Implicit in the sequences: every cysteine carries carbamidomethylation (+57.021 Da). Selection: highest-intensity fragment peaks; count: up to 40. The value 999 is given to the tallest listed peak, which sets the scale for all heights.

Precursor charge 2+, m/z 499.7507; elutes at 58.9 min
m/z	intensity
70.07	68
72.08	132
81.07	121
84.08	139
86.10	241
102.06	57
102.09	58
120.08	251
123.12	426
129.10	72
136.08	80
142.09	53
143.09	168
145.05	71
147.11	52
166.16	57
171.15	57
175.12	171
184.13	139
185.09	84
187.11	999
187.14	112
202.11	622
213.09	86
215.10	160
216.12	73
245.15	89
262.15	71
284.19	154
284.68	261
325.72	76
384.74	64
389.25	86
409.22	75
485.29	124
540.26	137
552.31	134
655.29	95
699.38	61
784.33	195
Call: [Delta:H(2)C(2)]-EGSFYTLR
Probability correct: 0.65
Neutral mass: 997.487 Da
Fragment annotation: 86.10 Imm-L/I; 102.06 Imm-E; 120.08 Imm-F; 136.08 Imm-Y; 175.12 y1; 185.09 a2; 213.09 b2; 389.25 y3; 552.31 y4; 699.38 y5

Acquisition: Sample origin: Mus musculus. The sample: strain: C57BL/6; material: jejunum enterocytes. Peptides were generated by digestion with trypsin. Fragmentation method: HCD.